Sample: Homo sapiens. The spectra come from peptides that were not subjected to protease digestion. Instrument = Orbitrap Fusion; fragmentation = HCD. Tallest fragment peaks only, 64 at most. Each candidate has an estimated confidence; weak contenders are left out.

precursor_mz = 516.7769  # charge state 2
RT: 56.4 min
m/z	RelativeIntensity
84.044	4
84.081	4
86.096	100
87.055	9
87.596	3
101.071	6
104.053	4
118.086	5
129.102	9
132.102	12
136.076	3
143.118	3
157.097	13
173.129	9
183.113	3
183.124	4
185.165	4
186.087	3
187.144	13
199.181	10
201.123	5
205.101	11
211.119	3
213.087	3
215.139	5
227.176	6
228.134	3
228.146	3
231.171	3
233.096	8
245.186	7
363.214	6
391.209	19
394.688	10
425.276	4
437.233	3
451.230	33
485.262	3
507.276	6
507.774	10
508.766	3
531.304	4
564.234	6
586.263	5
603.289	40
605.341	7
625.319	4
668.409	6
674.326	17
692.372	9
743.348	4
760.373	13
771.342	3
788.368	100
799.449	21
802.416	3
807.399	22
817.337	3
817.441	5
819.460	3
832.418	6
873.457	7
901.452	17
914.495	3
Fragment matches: 86.096: Imm-L/I | 788.368: b7 | 603.289: b5 | 451.230: b8^2+ | 391.209: b3 | 674.326: b6 | 901.452: b8 | 760.373: a7 | 132.102: y1 | 394.688: b7^2+ | 507.774: precursor-18^2+ | 87.055: Imm-N | 873.457: a8 | 245.186: y2 | 363.214: a3 | 227.176: y2-18 | 586.263: b5-17 | 625.319: y6-17 | 213.087: int(PD) | 771.342: b7-17 | 211.119: b2-17 | 228.134: int(NL) | 228.146: b2 | 186.087: int(AN) | 136.076: Imm-Y
Shortlist:
1. RAYPDANLL (confidence 99%)
Formula: C46H73N13O14 | Calculated mass: 1031.5400 Da | Mass error: -0.7 ppm | Share of listed intensity explained: 64% | Backbone bonds with an ion: 6 of 8 | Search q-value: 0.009 | Measured neutral mass: 1031.539 Da | Order not fixed by the main ion series: R1-A2, P4-D5